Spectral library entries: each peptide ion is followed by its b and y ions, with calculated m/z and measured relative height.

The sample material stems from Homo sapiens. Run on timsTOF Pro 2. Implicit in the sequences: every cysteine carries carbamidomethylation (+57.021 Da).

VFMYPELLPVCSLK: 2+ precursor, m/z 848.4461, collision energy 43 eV
378.185 ... 74 "b3+"; 507.260 ... 100 "y4+"; 541.248 ... 56 "b4+"; 606.328 ... 66 "y5+"; 703.381 ... 48 "y6+"; 816.465 ... 46 "y7+"; 880.427 ... 56 "b7+"; 929.549 ... 53 "y8+";
1058.591 ... 33 "y9+"; 1090.564 ... 31 "b9+"; 1155.644 ... 23 "y10+"; 1318.708 ... 27 "y11+"

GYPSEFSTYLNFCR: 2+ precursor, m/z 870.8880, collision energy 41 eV
534.219 ... 100 "b5+"; 596.261 ... 80 "y4+"; 681.288 ... 75 "b6+"; 709.345 ... 99 "y5+"; 768.320 ... 87 "b7+"; 872.408 ... 50 "y6+"; 973.456 ... 59 "y7+"; 1060.488 ... 54 "y8+";
1207.556 ... 87 "y9+"; 1423.631 ... 84 "y11+"

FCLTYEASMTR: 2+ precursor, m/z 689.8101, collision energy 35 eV
308.106 ... 71 "b2+"; 421.190 ... 100 "b3+"; 494.239 ... 41 "y4+"; 565.276 ... 57 "y5+"; 694.319 ... 91 "y6+"; 857.382 ... 31 "y7+"; 958.430 ... 50 "y8+"; 1071.514 ... 24 "y9+"

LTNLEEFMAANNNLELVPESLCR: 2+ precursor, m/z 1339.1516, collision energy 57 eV
442.266 ... 25 "b4+"; 448.234 ... 38 "y3+"; 535.266 ... 21 "y4+"; 571.309 ... 55 "b5+"; 700.351 ... 26 "b6+"; 761.361 ... 100 "y6+"; 847.420 ... 26 "b7+"; 860.429 ... 48 "y7+";
973.514 ... 29 "y8+"; 978.460 ... 21 "b8+"; 1049.497 ... 66 "b9+"; 1102.556 ... 21 "y9+"; 1120.534 ... 18 "b10+"; 1215.640 ... 22 "y10+"; 1329.683 ... 11 "y11+"; 1348.620 ... 6 "b12+";
1557.769 ... 15 "y13+"

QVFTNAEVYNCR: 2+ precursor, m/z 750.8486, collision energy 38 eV
335.150 ... 35 "y2+"; 476.250 ... 37 "b4+"; 612.256 ... 98 "y4+"; 661.330 ... 27 "b6+"; 711.324 ... 48 "y5+"; 790.373 ... 45 "b7+"; 840.367 ... 100 "y6+"; 889.441 ... 31 "b8+";
911.404 ... 53 "y7+"; 1025.447 ... 70 "y8+"; 1126.495 ... 73 "y9+"; 1273.563 ... 45 "y10+"